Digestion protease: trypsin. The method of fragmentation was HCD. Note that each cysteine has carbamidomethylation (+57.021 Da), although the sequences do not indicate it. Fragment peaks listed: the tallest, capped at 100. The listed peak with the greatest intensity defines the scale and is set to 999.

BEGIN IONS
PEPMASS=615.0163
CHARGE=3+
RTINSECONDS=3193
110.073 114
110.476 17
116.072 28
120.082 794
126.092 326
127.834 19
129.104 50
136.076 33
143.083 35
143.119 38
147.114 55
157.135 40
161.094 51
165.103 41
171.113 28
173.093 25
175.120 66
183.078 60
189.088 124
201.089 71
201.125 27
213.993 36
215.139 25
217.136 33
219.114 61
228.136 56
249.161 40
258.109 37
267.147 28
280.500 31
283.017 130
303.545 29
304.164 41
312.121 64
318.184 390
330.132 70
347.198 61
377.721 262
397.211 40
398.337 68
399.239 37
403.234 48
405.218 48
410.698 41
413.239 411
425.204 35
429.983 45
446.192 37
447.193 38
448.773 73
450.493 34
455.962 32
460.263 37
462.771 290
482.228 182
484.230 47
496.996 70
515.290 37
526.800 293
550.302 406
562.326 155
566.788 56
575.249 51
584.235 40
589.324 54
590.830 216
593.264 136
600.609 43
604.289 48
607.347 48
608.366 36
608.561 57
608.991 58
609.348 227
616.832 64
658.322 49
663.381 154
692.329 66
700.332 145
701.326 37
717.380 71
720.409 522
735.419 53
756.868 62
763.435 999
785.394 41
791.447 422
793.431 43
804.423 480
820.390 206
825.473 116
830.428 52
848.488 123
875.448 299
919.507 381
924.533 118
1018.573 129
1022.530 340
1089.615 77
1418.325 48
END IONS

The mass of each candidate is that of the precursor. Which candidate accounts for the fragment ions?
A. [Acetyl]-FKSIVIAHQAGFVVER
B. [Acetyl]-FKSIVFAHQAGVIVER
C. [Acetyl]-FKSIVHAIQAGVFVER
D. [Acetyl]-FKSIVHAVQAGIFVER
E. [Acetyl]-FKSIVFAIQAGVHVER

Which one? D, [Acetyl]-FKSIVHAVQAGIFVER.

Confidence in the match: 98%
Assigned peaks:
m/z 110.073: imm(H)
m/z 120.082: imm(F)
m/z 143.119: internal AV-28
m/z 171.113: internal AV
m/z 175.120: y1
m/z 201.125: internal SI
m/z 228.136: internal VQ
m/z 267.147: y4-17^2
m/z 304.164: y2
m/z 318.184: b2
m/z 377.721: b6^2
m/z 403.234: y3
m/z 405.218: b3
m/z 413.239: b7^2
m/z 460.263: y8^2
m/z 462.771: b8^2
m/z 526.800: b9^2
m/z 550.302: y4
m/z 562.326: b10^2
m/z 590.830: b11^2
m/z 609.348: parent-17^3
m/z 663.381: y5
m/z 720.409: y6
m/z 763.435: y14^2
m/z 791.447: y7
m/z 825.473: b7
m/z 919.507: y8
m/z 924.533: b8
m/z 1018.573: y9
m/z 1089.615: y10